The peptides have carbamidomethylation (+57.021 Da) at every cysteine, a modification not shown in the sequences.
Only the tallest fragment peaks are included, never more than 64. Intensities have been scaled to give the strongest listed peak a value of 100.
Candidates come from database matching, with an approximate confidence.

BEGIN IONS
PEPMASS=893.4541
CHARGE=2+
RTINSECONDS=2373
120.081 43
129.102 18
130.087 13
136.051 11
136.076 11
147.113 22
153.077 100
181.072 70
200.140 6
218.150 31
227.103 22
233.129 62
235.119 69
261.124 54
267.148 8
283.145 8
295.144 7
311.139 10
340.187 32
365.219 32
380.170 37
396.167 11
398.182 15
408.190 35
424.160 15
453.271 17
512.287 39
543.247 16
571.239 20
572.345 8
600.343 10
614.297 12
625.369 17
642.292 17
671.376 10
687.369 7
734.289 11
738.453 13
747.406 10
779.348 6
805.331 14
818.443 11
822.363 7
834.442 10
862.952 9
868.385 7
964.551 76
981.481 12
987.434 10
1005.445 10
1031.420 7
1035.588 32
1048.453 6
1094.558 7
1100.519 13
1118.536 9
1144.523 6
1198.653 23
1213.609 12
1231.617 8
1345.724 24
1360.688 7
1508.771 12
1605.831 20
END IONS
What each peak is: 147.113 -> y1 +K; 218.150 -> y2 +A; 365.219 -> y3 +F; 512.287 -> y4 +F; 625.369 -> y5 +L; 738.453 -> y6 +L; 964.551 -> y8 +PE; 1035.588 -> y9 +A; 1198.653 -> y10 +Y; 1345.724 -> y11 +F; 1508.771 -> y12 +Y; 1605.831 -> y13 +P; 181.072 -> b1 +[Carbamyl]-H; 822.363 -> b6; 1048.453 -> b8 +PE; 129.102 -> y1-H2O; 130.087 -> y1-NH3; 200.140 -> y2-H2O; 153.077 -> a1; 227.103 -> int(PE); 233.129 -> int(PY-CO); 261.124 -> int(PY); 267.148 -> int(FF-CO); 283.145 -> int(YF-CO); 295.144 -> int(FF); 311.139 -> int(YF); 340.187 -> int(PEL); 408.190 -> int(PYF); 453.271 -> int(PELL); 600.343 -> int(PELLF); 642.292 -> int(PYFYA); 747.406 -> int(PELLFF); 120.081 -> imm. F; 136.076 -> imm. Y
Best hit: [Carbamyl]-HPYFYAPELLFFAK
Estimated probability: 0.90
PTMs: carbamylation on the N-terminus
Mass error: +0.6 ppm
Explained intensity: 69%
Backbone bonds with an ion: 12 of 13
Residues the ladder does not order: P7-E8

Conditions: The sample was obtained from Homo sapiens. Cleavage enzyme: trypsin. Precursors were fragmented using HCD; instrument: Q Exactive HF.